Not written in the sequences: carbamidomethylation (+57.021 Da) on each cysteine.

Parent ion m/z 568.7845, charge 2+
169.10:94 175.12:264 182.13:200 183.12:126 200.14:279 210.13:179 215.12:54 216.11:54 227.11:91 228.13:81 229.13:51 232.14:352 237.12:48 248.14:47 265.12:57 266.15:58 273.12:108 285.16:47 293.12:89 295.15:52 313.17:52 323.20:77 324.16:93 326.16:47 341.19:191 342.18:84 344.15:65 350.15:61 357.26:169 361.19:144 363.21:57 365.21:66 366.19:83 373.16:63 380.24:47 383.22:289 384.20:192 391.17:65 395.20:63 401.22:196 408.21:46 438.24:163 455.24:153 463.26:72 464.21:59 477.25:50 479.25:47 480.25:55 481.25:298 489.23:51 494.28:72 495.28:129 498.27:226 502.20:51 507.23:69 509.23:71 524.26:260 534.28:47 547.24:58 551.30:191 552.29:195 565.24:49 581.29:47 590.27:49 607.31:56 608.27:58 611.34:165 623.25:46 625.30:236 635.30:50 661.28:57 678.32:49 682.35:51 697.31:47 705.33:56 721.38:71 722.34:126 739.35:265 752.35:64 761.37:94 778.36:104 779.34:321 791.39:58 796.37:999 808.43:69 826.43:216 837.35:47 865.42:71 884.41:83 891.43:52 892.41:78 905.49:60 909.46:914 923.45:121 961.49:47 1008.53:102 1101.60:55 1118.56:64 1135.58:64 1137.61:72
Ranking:
1. QVIGNTYEGR 99%
PTMs: none; Precursor mass error: -6.8 ppm; Share of listed intensity explained: 49%; Protein match: Carboxypeptidase B (CPB1, A0A671XNG6); Location: 142-151; Taxon: Sparus aurata
Assignments: 796.37 is y7, 909.46 is y8, 232.14 is y2, 779.34 is y7-NH3, 200.14 is a2, 739.35 is y6, 175.12 is y1, 524.26 is y4, 625.30 is y5, 341.19 is b3, 210.13 is b2-H2O, 455.24 is y8^2, 361.19 is y3, 495.28 is b5-NH3, 722.34 is y6-NH3, 778.36 is y7-H2O, 1008.53 is y9, 324.16 is b3-NH3, 228.13 is b2, 892.41 is y8-NH3, 323.20 is b3-H2O, 494.28 is b5-H2O, 721.38 is y6-H2O, 507.23 is y4-NH3, 344.15 is y3-NH3, 905.49 is b8, 608.27 is y5-NH3, 607.31 is y5-H2O, 215.12 is y2-NH3, 891.43 is y8-H2O, 380.24 is b4-H2O

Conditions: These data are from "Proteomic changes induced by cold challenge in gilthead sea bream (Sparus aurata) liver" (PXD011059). Species: Sparus aurata. Conditions of this sample: material: liver (pool of three fish); time: t0 (start, 18 °C); medium: experimental feed formulation; setting: recirculating aquaculture system tanks; extract: urea/thiourea/CHAPS protein extract, filter-aided tryptic digest. Cleavage enzyme: trypsin. Source instrument: Q-Tof Ultima. Fragment masses are of low resolution, good to about 0.5 m/z.